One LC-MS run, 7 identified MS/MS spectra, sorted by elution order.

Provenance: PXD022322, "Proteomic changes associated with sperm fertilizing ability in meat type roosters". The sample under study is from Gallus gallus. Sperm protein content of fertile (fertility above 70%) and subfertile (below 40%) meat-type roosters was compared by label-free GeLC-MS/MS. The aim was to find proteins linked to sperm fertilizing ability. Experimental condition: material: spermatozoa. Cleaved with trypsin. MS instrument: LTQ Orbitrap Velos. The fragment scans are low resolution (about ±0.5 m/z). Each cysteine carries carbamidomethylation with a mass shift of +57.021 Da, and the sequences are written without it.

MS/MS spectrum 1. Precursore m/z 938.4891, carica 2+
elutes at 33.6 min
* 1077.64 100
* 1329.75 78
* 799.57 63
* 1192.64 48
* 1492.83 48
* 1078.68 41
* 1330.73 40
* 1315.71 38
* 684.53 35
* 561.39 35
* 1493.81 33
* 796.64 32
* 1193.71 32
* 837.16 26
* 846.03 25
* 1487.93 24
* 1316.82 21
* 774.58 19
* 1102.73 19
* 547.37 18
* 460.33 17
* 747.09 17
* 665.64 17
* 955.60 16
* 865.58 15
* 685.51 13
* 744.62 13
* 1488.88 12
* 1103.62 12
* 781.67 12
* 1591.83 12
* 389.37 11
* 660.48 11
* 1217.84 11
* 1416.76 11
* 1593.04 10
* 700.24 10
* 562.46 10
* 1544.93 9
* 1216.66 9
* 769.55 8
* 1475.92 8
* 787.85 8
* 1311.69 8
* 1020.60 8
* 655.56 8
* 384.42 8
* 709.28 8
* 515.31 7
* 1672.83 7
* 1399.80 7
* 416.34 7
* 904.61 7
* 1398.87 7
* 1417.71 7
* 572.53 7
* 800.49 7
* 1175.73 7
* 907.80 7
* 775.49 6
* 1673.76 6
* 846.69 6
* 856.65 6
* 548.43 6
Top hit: GKVVYHDGVFNVTAGQGK (0.99)
Modified residues: none | Elemental formula: C84H130N24O25 | Bond coverage: 15 of 17 | Source protein: Dihydropyrimidinase (DPYS, A0A8V0YK52) | Order not fixed by the main ion series: G1-K2, Q16-G17
Assigned peaks: 384.42 (b4) | 389.37 (y4) | 460.33 (y5) | 547.37 (b5) | 548.43 (b5 isotope) | 561.39 (y6) | 562.46 (y6 isotope) | 660.48 (y7) | 665.64 (y13 2+) | 684.53 (b6) | 685.51 (b6 isotope) | 744.62 (b14 2+) | 747.09 (y14 2+) | 774.58 (y8) | 775.49 (y8 isotope) | 781.67 (b7-H2O) | 796.64 (y15 2+) | 799.57 (b7) | 800.49 (b7 isotope) | 837.16 (b16 2+ or y16-H2O 2+) | 846.03 (y16 2+) | 856.65 (b8) | 865.58 (b17 2+) | 904.61 (y9-NH3) | 955.60 (b9) | 1020.60 (y10) | 1077.64 (y11) | 1078.68 (y11 isotope) | 1102.73 (b10) | 1103.62 (b10 isotope) | 1175.73 (y12-NH3) | 1192.64 (y12) | 1193.71 (y12 isotope) | 1216.66 (b11) | 1311.69 (y13-H2O) | 1315.71 (b12) | 1316.82 (b12 isotope) | 1329.75 (y13) | 1330.73 (y13 isotope) | 1398.87 (b13-H2O) | 1399.80 (b13-NH3) | 1416.76 (b13) | 1417.71 (b13 isotope) | 1475.92 (y14-NH3) | 1487.93 (b14) | 1488.88 (b14 isotope) | 1492.83 (y14) | 1493.81 (y14 isotope) | 1544.93 (b15) | 1591.83 (y15)

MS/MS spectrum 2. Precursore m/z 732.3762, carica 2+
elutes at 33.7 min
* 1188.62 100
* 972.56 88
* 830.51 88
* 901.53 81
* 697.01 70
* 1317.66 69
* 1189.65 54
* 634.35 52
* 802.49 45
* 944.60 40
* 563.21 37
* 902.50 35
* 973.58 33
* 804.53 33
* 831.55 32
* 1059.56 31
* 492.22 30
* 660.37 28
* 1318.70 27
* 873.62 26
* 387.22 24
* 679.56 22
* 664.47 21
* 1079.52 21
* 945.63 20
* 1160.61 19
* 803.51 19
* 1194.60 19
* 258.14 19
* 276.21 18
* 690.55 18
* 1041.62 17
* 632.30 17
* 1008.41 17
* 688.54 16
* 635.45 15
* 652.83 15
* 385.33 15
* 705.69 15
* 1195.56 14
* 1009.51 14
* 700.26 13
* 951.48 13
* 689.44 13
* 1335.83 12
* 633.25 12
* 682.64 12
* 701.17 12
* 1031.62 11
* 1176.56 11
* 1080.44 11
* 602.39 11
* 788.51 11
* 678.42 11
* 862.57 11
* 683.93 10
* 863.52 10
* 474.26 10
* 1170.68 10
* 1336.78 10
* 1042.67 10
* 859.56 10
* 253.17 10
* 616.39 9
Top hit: IRDAGFGIAASEEK (0.99)
Modified residues: none | Elemental formula: C63H102N18O22 | Bond coverage: 11 of 13 | Source protein: NME/NM23 family member 8 (NME8, A0A1D5PUV4) | Order not fixed by the main ion series: I1-R2, G7-I8
Assigned peaks: 253.17 (b2-NH3) | 258.14 (y2-H2O) | 276.21 (y2) | 385.33 (b3) | 387.22 (y3-H2O) | 474.26 (y4-H2O) | 492.22 (y4) | 563.21 (y5) | 632.30 (a6) | 634.35 (y6) | 635.45 (y6 isotope) | 660.37 (b6) | 804.53 (y8) | 830.51 (b8) | 831.55 (b8 isotope) | 901.53 (b9) | 902.50 (b9 isotope) | 951.48 (y9) | 972.56 (b10) | 973.58 (b10 isotope) | 1008.41 (y10) | 1009.51 (y10 isotope) | 1031.62 (a11) | 1041.62 (b11-H2O) | 1042.67 (b11-H2O isotope) | 1059.56 (b11) | 1079.52 (y11) | 1080.44 (y11 isotope) | 1160.61 (a12) | 1170.68 (b12-H2O) | 1176.56 (y12-H2O) | 1188.62 (b12) | 1189.65 (b12 isotope) | 1194.60 (y12) | 1195.56 (y12 isotope) | 1317.66 (b13) | 1318.70 (b13 isotope)

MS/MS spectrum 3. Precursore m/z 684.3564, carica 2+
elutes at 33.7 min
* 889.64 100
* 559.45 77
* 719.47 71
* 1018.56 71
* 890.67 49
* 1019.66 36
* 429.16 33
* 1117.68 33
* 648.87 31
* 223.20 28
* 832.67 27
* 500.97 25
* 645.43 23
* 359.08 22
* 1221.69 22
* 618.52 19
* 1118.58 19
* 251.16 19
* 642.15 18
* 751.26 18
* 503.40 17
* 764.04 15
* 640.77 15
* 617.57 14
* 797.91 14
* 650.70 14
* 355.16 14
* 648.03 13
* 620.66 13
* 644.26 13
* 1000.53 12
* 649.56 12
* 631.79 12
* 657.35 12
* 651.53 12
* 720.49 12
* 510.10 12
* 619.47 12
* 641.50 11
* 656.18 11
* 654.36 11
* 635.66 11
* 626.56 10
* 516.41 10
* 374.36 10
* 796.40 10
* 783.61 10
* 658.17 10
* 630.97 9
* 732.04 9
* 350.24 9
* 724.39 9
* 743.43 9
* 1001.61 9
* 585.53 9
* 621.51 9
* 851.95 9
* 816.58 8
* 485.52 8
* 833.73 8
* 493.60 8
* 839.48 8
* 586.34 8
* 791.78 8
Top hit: SYVEGLTDEKVK (0.99)
Modified residues: none | Elemental formula: C60H98N14O22 | Bond coverage: 9 of 11 | Source protein: Phosphodiesterase (PDE10A, A0A8V0XJS2) | Order not fixed by the main ion series: S1-Y2, K10-V11
Assigned peaks: 223.20 (a2) | 251.16 (b2) | 350.24 (b3) | 374.36 (y3) | 503.40 (y4) | 510.10 (y9 2+) | 559.45 (y10 2+) | 618.52 (y5) | 719.47 (y6) | 720.49 (y6 isotope) | 832.67 (y7) | 833.73 (y7 isotope) | 889.64 (y8) | 890.67 (y8 isotope) | 1018.56 (y9) | 1019.66 (y9 isotope) | 1117.68 (y10) | 1118.58 (y10 isotope) | 1221.69 (b11)

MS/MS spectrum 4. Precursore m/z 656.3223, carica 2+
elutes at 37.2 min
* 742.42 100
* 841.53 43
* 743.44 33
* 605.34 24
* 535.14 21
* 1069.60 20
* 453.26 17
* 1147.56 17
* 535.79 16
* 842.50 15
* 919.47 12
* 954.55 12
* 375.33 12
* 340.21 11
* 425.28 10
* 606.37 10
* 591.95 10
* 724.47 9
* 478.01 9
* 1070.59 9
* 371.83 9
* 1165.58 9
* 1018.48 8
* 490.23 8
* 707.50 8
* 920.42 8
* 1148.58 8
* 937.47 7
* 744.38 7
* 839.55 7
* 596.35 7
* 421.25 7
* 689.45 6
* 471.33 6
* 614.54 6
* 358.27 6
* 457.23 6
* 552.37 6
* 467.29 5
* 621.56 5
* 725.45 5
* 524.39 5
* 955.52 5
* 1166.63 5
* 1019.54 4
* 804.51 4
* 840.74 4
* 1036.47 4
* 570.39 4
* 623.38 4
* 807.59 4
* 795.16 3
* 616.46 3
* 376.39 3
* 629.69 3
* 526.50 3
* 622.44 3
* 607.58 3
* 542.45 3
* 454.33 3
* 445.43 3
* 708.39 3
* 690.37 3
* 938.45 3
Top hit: EIDLVHDDVEK (0.99)
Modified residues: none | Elemental formula: C56H90N14O22 | Bond coverage: 10 of 10 | Source protein: Tektin (TEKT5, E1C109) | Order not fixed by the main ion series: none
Assigned peaks: 340.21 (b3-H2O) | 371.83 (y6 2+) | 375.33 (y3) | 376.39 (y3 isotope) | 421.25 (y7 2+) | 453.26 (b4-H2O) | 471.33 (b4) | 478.01 (y8 2+) | 490.23 (y4) | 552.37 (b5-H2O) | 570.39 (b5) | 591.95 (y10 2+) | 605.34 (y5) | 606.37 (y5 isotope) | 689.45 (b6-H2O) | 690.37 (b6-H2O isotope) | 707.50 (b6) | 708.39 (b6 isotope) | 724.47 (y6-H2O) | 742.42 (y6) | 743.44 (y6 isotope) | 804.51 (b7-H2O) | 841.53 (y7) | 842.50 (y7 isotope) | 919.47 (b8-H2O) | 920.42 (b8-H2O isotope) | 937.47 (b8) | 938.45 (b8 isotope) | 954.55 (y8) | 955.52 (y8 isotope) | 1018.48 (b9-H2O) | 1019.54 (b9-H2O isotope) | 1036.47 (b9) | 1069.60 (y9) | 1070.59 (y9 isotope) | 1147.56 (b10-H2O) | 1148.58 (b10-H2O isotope) | 1165.58 (b10) | 1166.63 (b10 isotope)

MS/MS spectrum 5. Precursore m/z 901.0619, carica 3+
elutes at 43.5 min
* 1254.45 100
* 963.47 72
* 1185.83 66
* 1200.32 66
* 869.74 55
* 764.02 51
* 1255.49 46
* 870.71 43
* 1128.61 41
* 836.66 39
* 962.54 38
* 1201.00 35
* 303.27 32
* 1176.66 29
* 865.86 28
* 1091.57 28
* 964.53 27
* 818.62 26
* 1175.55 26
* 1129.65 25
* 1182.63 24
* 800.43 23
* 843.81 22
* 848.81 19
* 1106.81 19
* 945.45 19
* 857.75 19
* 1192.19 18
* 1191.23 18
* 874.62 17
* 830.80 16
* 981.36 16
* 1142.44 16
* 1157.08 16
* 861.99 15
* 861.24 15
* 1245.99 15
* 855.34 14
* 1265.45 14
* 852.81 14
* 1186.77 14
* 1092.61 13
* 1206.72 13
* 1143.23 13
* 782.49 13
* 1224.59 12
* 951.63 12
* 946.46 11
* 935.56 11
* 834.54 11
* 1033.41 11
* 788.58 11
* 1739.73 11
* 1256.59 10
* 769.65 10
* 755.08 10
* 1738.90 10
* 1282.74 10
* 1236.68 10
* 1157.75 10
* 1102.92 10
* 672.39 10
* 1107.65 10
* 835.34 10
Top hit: HGHGTFYYPDGSKYEGSWVDDQR (0.99)
Modified residues: none | Elemental formula: C121H161N33O39 | Bond coverage: 13 of 22 | Source protein: Radial spoke head 1 homolog (RSPH1, A0A8V0Y3Q6) | Order not fixed by the main ion series: P9-D10, G11-Y14, G16-D20, Q22-R23
Assigned peaks: 303.27 (y2) | 755.08 (y13-H2O 2+) | 764.02 (y13 2+) | 782.49 (b7-H2O) | 800.43 (b7) | 836.66 (y21 3+) | 945.45 (b8-H2O or y8-NH3) | 951.63 (y16 2+) | 962.54 (y8) | 963.47 (b8) | 964.53 (b8 isotope) | 1033.41 (y17 2+) | 1091.57 (y9) | 1092.61 (y9 isotope) | 1106.81 (y18 2+) | 1142.44 (b20 2+) | 1157.08 (y19 2+) | 1175.55 (b10) | 1176.66 (y20-H2O 2+) | 1185.83 (y20 2+) | 1191.23 (b21-H2O 2+) | 1200.32 (b21 2+) | 1236.68 (y10-H2O) | 1254.45 (y21 2+ or y10) | 1282.74 (y22 2+) | 1738.90 (y15)

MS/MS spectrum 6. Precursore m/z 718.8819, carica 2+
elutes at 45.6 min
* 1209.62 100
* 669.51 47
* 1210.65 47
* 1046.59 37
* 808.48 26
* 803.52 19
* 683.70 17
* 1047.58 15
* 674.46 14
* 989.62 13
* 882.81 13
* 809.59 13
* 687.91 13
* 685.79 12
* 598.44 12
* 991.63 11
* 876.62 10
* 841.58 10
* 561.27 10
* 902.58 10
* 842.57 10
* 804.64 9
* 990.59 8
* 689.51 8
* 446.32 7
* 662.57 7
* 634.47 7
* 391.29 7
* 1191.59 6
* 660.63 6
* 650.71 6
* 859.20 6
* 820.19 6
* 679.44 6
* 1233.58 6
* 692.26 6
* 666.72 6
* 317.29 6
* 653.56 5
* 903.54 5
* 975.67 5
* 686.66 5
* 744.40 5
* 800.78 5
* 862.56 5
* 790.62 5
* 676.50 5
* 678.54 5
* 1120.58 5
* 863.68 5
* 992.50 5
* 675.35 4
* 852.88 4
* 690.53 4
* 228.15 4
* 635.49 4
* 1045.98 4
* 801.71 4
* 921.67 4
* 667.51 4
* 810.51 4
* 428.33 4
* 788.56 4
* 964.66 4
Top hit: VKYGSVEIDELGK (0.99)
Modified residues: none | Elemental formula: C64H105N15O22 | Bond coverage: 11 of 12 | Source protein: Phosphatidylethanolamine-binding protein 1 (PEBP1, A0A8V0ZTA5) | Order not fixed by the main ion series: G12-K13
Assigned peaks: 228.15 (b2) | 317.29 (y3) | 391.29 (b3) | 428.33 (y4-H2O) | 446.32 (y4) | 561.27 (y5) | 634.47 (b6) | 669.51 (y12 2+) | 674.46 (y6) | 675.35 (y6 isotope) | 803.52 (y7) | 804.64 (y7 isotope) | 876.62 (b8) | 902.58 (y8) | 903.54 (y8 isotope) | 989.62 (y9) | 990.59 (y9 isotope) | 991.63 (b9) | 992.50 (b9 isotope) | 1046.59 (y10) | 1047.58 (y10 isotope) | 1120.58 (b10) | 1191.59 (y11-H2O) | 1209.62 (y11) | 1210.65 (y11 isotope) | 1233.58 (b11)

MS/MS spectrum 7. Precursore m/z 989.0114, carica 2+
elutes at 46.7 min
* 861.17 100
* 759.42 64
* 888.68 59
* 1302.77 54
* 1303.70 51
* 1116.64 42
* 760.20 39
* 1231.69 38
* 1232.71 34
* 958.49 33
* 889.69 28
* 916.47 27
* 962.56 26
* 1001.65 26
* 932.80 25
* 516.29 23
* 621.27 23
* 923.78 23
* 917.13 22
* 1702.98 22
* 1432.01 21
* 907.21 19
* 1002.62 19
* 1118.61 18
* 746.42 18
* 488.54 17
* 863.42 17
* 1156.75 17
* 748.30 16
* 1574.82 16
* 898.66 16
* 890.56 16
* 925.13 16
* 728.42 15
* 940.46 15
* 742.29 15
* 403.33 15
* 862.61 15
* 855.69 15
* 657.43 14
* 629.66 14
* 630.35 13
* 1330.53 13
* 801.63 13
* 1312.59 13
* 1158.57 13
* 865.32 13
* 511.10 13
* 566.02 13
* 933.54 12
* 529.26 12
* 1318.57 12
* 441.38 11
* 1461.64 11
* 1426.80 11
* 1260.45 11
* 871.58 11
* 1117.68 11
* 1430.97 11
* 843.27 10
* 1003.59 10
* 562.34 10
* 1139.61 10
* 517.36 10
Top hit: (+42.01)-ASGSDSKADDLSTAILKQK (0.99)
Modified residues: acetylation on the N-terminus | Elemental formula: C82H141N23O33 | Bond coverage: 12 of 18 | Source protein: Transitional endoplasmic reticulum ATPase (LOC430766, A0A1D5NTY5) | Order not fixed by the main ion series: S2-D5, T13-A14, K17-K19
Assigned peaks: 403.33 (y3) | 516.29 (y4) | 517.36 (y4 isotope) | 529.26 (b6-H2O) | 629.66 (y5) | 657.43 (b7-H2O) | 728.42 (b8-H2O) | 746.42 (b8) | 759.42 (y14 2+) | 801.63 (y7) | 843.27 (b9-H2O) | 871.58 (y8-NH3) | 888.68 (y8) | 889.69 (y8 isotope) | 932.80 (y18 2+) | 958.49 (b10-H2O) | 1001.65 (y9) | 1002.62 (y9 isotope) | 1116.64 (y10) | 1117.68 (y10 isotope) | 1158.57 (b12-H2O) | 1231.69 (y11) | 1232.71 (y11 isotope) | 1260.45 (b13-NH3) | 1302.77 (y12) | 1303.70 (y12 isotope) | 1330.53 (b14-H2O) | 1430.97 (y13) | 1461.64 (b15) | 1574.82 (b16) | 1702.98 (b17 or y16-NH3)